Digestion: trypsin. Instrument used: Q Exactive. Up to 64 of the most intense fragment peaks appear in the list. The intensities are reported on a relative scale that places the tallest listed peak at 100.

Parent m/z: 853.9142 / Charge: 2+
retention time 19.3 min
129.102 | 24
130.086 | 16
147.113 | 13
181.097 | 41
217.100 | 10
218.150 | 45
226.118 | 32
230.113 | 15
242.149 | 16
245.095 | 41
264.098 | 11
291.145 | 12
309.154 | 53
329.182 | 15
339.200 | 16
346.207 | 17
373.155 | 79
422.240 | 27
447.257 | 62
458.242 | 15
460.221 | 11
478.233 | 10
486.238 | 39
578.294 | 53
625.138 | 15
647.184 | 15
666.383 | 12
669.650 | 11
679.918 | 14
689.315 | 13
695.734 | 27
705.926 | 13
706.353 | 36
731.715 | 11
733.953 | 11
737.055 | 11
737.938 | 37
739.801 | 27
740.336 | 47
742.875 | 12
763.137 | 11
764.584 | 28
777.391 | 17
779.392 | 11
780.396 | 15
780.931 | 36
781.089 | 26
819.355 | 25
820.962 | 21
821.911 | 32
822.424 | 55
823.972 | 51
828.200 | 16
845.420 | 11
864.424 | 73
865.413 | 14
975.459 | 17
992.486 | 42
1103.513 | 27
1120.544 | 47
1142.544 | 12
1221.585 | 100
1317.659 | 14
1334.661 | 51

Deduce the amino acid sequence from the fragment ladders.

From precursor m/z 853.9142 and charge 2+, the neutral mass comes to 1705.814 Da.

y ions: C-terminus first, starting mass water plus a proton (19.018):
y1 147.113: +128.095 = K
y2 218.150: +71.037 = A
y3 346.207: +128.057 = Q
y4 447.257: +101.050 = T
y5 578.294: +131.037 = M
y6 706.353: +128.059 = Q
y7 777.391: +71.038 = A
y8 864.424: +87.033 = S
y9 992.486: +128.062 = Q
y10 1120.544: +128.058 = Q
y11 1221.585: +101.041 = T
y12 1334.661: +113.076 = L/I
What is left from the last y ion to MH+: 372.16 = a mass that would fit W + W

Beginning at a proton (1.007), read the b ions from the N-terminus:
b2 245.095: +244.088 = possibly D + E, or M(+15.99) + P (order not shown)
b3 373.155: +128.060 = Q
b4 486.238: +113.083 = L/I

That gives [gap 244.088]QLTQQSAQMTQAK; these steps do not settle the rest. L stands for leucine or isoleucine, which have the same mass.

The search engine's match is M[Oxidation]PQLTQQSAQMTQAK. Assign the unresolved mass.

M[Oxidation]P accounts for the 244.088 gap (calc. 244.088).
Total: 1705.813 Da calculated, 1705.814 Da from the precursor.

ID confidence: 0.99
Interpreted peaks:
y1-H2O: 129.102
y1-NH3: 130.086
y1: 147.113
b2-CH4SO: 181.097
a2: 217.100
y2: 218.150
PQ internal: 226.118
TQ internal: 230.113
QL internal: 242.149
b2: 245.095
b3-CH4SO: 309.154
y3-NH3: 329.182
PQL internal: 339.200
y3: 346.207
b3: 373.155
b4-CH4SO: 422.240
y4: 447.257
a4: 458.242
b4: 486.238
y5: 578.294
y6: 706.353
y7: 777.391
y14^2: 780.396
p-CH4SO^2: 821.911
y8: 864.424
y9-NH3: 975.459
y9: 992.486
y10-NH3: 1103.513
y10: 1120.544
y11: 1221.585
y12-NH3: 1317.659
y12: 1334.661